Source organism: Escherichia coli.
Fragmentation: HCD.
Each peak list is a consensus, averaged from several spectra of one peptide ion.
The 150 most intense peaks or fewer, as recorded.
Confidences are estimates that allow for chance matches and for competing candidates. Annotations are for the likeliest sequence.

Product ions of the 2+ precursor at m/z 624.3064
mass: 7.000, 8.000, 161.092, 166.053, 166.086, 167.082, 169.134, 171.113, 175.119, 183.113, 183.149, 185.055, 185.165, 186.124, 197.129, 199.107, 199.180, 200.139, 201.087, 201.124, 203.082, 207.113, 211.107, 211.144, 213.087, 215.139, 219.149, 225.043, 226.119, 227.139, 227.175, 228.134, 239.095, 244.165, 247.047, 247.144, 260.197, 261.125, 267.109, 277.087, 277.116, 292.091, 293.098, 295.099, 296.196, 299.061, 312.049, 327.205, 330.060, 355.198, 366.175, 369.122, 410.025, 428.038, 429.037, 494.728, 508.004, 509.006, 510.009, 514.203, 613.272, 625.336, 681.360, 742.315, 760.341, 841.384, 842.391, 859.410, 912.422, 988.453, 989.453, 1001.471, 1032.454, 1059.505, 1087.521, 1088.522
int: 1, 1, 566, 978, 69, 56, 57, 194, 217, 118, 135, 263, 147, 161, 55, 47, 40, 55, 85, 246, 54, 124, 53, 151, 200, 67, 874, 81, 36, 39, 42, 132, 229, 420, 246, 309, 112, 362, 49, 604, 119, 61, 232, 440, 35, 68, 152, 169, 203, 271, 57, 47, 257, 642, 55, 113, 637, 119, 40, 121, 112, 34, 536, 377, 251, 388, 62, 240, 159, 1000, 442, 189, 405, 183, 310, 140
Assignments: 161.092: y2; 219.149: a2; 247.144: b2; 366.175: internal HVE; 494.728: b8^2+; 514.203: internal NFDH; 760.341: b6; 859.410: b7; 988.453: b8; 989.453: b8 M+1; 1001.471: y9; 1087.521: b9; 1088.522: b9 M+1
Ranked matches: {"VFNFDHVEVAA": "confident, 99%"}
Mods: none
Molecular formula: C58H82N14O17
Monoisotopic mass: 1246.5982 Da
Bonds covered: 5 of 10
Protein match: Serine/threonine kinase YeaG (yeaG, P0ACY3)
Position in protein: 431-441
Protein's organism: Escherichia coli
Residues whose order the peaks leave open: V1-F2, N3-H6